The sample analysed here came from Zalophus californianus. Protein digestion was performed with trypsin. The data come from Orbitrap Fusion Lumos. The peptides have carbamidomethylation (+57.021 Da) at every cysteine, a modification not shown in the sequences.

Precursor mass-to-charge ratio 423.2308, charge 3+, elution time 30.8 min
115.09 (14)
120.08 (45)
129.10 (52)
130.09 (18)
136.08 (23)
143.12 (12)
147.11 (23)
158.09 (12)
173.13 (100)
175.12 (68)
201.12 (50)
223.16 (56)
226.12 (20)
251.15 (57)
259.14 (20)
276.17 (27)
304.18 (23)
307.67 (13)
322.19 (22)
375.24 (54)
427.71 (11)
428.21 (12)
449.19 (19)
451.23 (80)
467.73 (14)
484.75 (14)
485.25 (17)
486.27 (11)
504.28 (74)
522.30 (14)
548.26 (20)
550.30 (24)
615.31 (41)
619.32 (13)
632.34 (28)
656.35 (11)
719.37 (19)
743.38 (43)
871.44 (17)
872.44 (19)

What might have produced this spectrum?
SIVPQSGSHSLR
Est. probability: 0.99

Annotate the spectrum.
175.12: y1 | 375.24: y3 | 656.35: y6 | 743.38: y7 | 871.44: y8 | 484.75: y9 2+ | 201.12: b2 | 158.09: y1-NH3 | 427.71: y8-NH3 2+ | 173.13: a2 | 485.25: y9 2+ isotope | 872.44: y8 isotope
Further peaks fit a co-eluting peptide: HIAEVSQEVTR, 3+, precursor 423.56. Ions: 251.15: b2 | 276.17: y2 | 322.19: b3 | 451.23: b4 | 504.28: y4 | 550.30: b5 | 632.34: y5 | 719.37: y6